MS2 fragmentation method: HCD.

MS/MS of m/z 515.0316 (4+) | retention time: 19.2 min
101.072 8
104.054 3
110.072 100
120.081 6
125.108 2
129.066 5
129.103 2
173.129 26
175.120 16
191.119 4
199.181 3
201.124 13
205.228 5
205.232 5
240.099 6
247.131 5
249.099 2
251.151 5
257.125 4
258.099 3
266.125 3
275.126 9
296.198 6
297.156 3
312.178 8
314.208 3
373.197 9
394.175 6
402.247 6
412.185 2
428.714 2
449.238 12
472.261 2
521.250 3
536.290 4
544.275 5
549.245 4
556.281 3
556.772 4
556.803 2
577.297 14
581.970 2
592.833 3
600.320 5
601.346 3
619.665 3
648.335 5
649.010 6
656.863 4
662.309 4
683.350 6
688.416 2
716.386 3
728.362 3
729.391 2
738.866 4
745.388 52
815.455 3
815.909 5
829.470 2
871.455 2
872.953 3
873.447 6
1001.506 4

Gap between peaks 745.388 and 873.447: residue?
The gap amounts to 128.059; the matching residue is glutamine (Q) at residue mass 128.059.

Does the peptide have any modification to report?
None to report.

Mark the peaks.
mz,ion
101.07,immonium Q
110.07,immonium H
173.13,a2
175.12,y1
201.12,b2
247.13,internal HH-CO
251.15,internal LH
257.13,internal QQ
266.13,internal HQ
275.13,internal HH
296.20,b3-H2O
297.16,internal QPA
312.18,y2
314.21,b3
373.20,y6²⁺
428.71,y7-NH3²⁺
449.24,y3
544.28,y13³⁺
556.77,y9-NH3²⁺
577.30,y4
581.97,y14³⁺
592.83,b10²⁺
619.67,y15³⁺
648.34,y5
656.86,b11²⁺
683.35,y11²⁺
728.36,y6-NH3
738.87,y12-NH3²⁺
745.39,y6
815.91,y13²⁺
829.47,b7
873.45,y7
1001.51,y8

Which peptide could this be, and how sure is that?
LSILHQHVQQQPAQHHR
Certainty: secure, 99%